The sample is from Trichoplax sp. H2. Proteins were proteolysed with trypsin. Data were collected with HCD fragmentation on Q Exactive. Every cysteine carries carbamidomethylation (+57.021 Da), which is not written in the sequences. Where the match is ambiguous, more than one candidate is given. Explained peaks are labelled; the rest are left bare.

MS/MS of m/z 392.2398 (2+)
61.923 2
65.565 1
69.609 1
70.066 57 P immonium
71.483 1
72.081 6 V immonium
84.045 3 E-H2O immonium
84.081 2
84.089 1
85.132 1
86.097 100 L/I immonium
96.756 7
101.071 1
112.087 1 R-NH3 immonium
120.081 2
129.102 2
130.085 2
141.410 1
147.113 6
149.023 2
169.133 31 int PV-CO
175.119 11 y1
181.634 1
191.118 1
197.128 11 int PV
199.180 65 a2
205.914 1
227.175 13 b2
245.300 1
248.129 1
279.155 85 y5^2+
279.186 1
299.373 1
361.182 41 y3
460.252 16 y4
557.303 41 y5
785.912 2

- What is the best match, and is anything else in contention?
  LLPVGER, highly likely, 90%

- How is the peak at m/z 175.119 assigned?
  That's y1 at m/z 175.119, in other words the last residue (R), charge 1+.

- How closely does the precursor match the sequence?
  A theoretical m/z of 392.2398 puts the error at 0.0 ppm.

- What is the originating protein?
  Metallo-beta-lactamase domain-containing protein (TRIADDRAFT_37642, B3RTI2, Trichoplax adhaerens), residues 225 to 231.